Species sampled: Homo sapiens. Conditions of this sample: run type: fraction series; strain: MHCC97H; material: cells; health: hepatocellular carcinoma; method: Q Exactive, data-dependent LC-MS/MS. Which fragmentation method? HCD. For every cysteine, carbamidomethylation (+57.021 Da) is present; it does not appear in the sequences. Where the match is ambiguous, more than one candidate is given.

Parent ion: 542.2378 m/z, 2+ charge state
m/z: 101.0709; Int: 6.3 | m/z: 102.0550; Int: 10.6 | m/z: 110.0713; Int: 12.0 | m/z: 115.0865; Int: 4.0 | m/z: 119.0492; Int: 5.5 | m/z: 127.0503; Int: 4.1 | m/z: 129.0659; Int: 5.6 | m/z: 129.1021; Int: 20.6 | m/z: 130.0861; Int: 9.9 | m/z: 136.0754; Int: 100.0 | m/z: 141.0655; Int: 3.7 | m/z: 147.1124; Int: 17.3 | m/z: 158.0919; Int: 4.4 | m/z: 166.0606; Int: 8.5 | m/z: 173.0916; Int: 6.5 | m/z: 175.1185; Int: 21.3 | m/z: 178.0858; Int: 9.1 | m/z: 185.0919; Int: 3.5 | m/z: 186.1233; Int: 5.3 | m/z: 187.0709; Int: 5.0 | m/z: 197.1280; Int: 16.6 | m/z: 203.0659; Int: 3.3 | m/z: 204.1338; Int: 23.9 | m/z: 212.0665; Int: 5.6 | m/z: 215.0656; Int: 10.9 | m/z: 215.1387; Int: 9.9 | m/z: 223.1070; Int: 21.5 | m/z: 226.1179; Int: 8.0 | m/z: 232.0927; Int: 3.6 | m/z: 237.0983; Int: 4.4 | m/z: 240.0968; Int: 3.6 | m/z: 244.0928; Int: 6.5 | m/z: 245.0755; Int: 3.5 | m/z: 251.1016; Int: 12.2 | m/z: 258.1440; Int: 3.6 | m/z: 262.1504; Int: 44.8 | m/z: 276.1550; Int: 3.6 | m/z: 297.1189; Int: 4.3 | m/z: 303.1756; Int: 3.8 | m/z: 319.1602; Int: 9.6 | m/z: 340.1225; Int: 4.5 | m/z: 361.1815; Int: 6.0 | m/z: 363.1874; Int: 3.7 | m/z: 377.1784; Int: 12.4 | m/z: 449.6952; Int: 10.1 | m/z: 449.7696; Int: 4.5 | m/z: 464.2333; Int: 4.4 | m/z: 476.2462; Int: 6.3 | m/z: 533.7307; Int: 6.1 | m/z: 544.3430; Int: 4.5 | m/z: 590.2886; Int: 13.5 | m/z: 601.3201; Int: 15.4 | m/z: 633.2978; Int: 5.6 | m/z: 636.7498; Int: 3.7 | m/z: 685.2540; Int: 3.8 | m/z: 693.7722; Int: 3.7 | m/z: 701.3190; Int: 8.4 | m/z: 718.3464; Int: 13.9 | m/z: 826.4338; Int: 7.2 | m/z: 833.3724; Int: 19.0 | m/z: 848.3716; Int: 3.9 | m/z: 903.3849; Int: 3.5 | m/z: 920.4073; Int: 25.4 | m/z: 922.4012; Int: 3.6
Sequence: YSDQNVDSR
Certainty: 0.99
Other candidates: none in contention
Modified residues: none; Molecular formula: C43H66N14O19; Mass error: -1.7 ppm; Intensity explained: 49%; Cleavages seen: 8 of 8; Neutral mass: 1082.461 Da
Ion assignments: immonium Y 136.0754, y2+ 262.1504, y8+ 920.4073, a2+ 223.1070, y1+ 175.1185, y7+ 833.3724, y6+ 718.3464, y5+ 590.2886, y3+ 377.1784, b2+ 251.1016, y6-NH3+ 701.3190, internal DQ 244.0928, y4+ 476.2462, immonium Q 101.0709, y1-NH3+ 158.0919, y8-NH3+ 903.3849, internal SD 203.0659